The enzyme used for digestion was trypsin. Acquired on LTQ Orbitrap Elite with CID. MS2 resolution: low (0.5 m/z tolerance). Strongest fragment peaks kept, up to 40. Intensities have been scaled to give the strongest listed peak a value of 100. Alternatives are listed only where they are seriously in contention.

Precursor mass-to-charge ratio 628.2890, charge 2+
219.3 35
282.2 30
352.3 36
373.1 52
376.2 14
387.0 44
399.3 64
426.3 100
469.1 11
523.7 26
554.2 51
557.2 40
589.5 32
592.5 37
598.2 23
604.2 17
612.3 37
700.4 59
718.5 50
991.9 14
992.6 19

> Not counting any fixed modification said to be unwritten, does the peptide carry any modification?
No modifications to list.

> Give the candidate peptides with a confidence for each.
TYSSVEYNHR (0.95)

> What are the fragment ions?
b3+ = 352.3 | y3+ = 426.3 | y4+ = 589.5 | y5+ = 718.5

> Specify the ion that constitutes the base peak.
Identity of m/z 426.3: y3+ - the last 3 residues (NHR), charge 1+.